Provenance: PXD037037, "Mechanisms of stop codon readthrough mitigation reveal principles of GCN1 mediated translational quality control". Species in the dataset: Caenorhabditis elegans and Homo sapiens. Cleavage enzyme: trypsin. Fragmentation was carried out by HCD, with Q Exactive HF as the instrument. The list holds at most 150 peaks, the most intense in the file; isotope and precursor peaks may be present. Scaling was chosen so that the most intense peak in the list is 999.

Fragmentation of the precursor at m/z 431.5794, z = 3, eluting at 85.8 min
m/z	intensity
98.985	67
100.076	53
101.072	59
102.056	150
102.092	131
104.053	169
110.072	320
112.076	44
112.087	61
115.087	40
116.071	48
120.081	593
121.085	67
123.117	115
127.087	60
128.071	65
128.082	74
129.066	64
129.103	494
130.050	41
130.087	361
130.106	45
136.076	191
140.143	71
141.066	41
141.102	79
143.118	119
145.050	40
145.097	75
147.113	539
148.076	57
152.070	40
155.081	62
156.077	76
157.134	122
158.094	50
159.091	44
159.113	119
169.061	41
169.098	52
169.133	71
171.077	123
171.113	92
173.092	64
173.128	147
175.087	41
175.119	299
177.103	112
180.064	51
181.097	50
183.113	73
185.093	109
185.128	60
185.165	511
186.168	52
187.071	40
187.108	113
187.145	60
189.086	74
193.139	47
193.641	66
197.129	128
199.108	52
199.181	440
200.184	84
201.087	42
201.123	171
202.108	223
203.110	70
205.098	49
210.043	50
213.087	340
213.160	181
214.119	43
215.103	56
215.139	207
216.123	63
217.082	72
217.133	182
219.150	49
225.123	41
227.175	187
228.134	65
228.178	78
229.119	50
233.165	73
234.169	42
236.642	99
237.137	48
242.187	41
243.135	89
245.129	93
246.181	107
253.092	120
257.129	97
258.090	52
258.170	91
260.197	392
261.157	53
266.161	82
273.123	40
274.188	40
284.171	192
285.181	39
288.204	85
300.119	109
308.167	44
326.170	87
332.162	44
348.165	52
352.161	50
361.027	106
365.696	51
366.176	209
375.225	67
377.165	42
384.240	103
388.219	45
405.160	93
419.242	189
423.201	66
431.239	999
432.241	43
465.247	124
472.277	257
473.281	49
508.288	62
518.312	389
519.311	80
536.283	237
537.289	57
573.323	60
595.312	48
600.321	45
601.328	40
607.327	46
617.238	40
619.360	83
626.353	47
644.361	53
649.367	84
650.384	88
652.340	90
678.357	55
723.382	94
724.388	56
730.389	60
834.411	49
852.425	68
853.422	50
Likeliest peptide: LN[Deamidated]HVAIATPDLK (confidence 0.90)
Mods: deamidation on N2 | Calculated mass: 1291.7136 Da | Precursor error: +2.1 ppm | Bond coverage: 10 of 11 | Protein's organism: Caenorhabditis elegans | Neutral mass: 1291.716 Da
Annotated peaks: y1 (147.113), y2 (260.197), y3 (375.225), y4 (472.277), y4++ (236.642), y5 (573.323), y6 (644.361), b2 (229.119), b3 (366.176), b4 (465.247), b5 (536.283), b6 (649.367), y1-H2O (129.103), y1-NH3 (130.087), y2-H2O (242.187), y6-H2O (626.353), b3-H2O (348.165), a2 (201.123), a5 (508.288), internal-PDL (326.170), internal-N[Deamidated]HV (352.161), internal-N[Deamidated]HVA (423.201), Imm-H (110.072), y1-H2O M+1 (130.106), y4 M+1 (473.281), b5 M+1 (537.289)